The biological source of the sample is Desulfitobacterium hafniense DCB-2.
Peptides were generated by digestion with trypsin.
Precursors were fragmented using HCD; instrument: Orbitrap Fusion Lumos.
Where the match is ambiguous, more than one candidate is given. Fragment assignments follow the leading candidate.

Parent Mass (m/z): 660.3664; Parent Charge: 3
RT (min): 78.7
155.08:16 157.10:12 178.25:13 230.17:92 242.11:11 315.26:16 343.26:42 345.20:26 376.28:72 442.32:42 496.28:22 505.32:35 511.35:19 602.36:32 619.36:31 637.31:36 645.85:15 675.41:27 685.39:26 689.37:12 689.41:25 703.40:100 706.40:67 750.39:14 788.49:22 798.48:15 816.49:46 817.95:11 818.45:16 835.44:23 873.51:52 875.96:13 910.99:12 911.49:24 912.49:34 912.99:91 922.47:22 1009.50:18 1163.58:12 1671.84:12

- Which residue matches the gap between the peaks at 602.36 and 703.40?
  The observed gap, 101.04, agrees with the residue mass of threonine (T), 101.05.

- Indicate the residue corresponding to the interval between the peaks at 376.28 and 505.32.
  Peak-to-peak difference 129.04; matches glutamate (E), residue mass 129.04.

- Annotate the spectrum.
  y1 at 376.28, y2 at 505.32, y3 at 619.36, y4 at 706.40, y5 at 835.44, y6 at 922.47, y7 at 1009.50, y9 at 1163.58, y11^2+ at 689.37, b1 at 343.26, b2 at 442.32, b3 at 602.36, b4 at 703.40, b5 at 816.49, b6 at 873.51, b4-H2O at 685.39, b5-H2O at 798.48, a1 at 315.26, a4 at 675.41, a5 at 788.49, int. GP at 155.08, int. GPS at 242.11, tag ion at 230.17

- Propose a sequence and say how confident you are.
  [TMT6plex]-IVC[Carbamidomethyl]TIGPSSESNEK[TMT6plex]
Estimated confidence: 0.90

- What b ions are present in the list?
  b1, b2, b3, b4, b5 and b6.